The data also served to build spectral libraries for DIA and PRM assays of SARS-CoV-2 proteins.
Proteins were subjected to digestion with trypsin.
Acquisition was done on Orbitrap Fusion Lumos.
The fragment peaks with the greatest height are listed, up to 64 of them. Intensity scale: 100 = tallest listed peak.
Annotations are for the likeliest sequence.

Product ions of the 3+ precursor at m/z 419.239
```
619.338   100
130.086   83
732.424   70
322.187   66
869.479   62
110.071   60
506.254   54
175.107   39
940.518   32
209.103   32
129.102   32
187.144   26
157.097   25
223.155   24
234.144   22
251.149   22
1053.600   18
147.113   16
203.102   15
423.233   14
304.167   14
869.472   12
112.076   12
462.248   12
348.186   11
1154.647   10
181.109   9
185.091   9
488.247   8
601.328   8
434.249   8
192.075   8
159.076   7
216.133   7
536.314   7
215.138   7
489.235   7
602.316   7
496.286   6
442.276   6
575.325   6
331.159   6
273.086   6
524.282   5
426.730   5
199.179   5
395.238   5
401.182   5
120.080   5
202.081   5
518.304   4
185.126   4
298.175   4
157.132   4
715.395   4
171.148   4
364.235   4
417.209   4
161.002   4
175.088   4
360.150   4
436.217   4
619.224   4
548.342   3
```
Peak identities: immonium H (110.07), y(1)-18 (129.10), y(1)-17 (130.09), y(1) (147.11), LA-28 internal (157.13), AS internal (159.08), a(2) (175.11), AH-28 internal (181.11), b(2)-18 (185.09), LA internal (185.13), TL-28 internal (187.14), SN internal (202.08), b(2) (203.10), AH internal (209.10), TL internal (215.14), y(2)-18 (216.13), HI-28 internal (223.16), y(2) (234.14), HI internal (251.15), b(3)-18 (298.18), LAH internal (322.19), y(3)-17 (331.16), y(3) (348.19), ASNS internal (360.15), HII internal (364.24), y(4)-18 (417.21), TLAH internal (423.23), y(8)-17^2+ (426.73), y(9)-17^2+ (462.25), y(5)-18 (488.25), a(5) (496.29), y(5) (506.25), y(10)-18^2+ (518.30), b(5) (524.28), y(6)-18 (601.33), y(6)-17 (602.32), y(6) (619.34), y(7)-17 (715.40), y(7) (732.42), y(8) (869.48), y(9) (940.52), y(10) (1053.60), y(11) (1154.65)
Sequences that fit:
* TTLAHIIASNSK 0.99
PTMs: none
Theoretical neutral mass: 1254.6932 Da
Bond coverage: 10 of 11
Neutral mass: 1254.695 Da